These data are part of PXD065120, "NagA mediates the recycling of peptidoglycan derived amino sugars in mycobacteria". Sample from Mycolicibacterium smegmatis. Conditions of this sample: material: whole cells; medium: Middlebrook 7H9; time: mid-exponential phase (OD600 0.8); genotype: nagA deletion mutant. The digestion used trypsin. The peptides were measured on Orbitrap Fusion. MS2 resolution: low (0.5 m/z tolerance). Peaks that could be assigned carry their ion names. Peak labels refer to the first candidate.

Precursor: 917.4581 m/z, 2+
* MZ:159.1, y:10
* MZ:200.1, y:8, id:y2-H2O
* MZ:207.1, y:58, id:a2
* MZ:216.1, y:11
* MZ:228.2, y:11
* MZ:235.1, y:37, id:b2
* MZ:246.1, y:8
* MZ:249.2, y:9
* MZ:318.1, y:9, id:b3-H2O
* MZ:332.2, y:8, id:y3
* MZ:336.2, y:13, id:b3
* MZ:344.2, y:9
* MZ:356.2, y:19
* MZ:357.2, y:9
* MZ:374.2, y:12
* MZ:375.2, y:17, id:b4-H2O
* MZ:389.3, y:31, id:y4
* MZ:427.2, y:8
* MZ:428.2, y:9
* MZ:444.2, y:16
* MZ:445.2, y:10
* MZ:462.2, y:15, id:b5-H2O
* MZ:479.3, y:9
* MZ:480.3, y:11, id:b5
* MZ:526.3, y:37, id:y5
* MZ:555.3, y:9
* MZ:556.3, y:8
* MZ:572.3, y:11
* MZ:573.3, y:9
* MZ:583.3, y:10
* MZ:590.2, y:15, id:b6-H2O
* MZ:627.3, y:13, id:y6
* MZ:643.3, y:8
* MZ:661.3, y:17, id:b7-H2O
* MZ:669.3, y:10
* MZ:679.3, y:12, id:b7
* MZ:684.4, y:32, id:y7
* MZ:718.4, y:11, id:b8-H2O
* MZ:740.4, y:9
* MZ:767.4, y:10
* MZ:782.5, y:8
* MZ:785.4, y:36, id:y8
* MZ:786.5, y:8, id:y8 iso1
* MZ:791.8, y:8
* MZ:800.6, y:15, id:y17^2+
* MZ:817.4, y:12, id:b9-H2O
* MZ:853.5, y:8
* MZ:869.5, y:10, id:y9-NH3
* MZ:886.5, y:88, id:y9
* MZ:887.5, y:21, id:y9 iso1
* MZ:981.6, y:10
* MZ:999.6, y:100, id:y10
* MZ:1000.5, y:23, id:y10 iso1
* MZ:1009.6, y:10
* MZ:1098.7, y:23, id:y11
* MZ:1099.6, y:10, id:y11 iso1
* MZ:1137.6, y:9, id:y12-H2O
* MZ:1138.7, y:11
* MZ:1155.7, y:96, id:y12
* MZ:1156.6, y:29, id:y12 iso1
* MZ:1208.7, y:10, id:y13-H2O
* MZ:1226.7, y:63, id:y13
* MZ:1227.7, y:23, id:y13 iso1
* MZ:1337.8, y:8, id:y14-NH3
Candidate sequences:
  SFTGSQAGVITTGTHGNAK - 0.99
Mods: none | Formula: C77H124N24O28 | Intensity explained: 76% | Cleavages seen: 14 of 18 | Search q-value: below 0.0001 | Species: Mycolicibacterium smegmatis | Order not fixed by the main ion series: S1-F2, G4-S5, N17-K19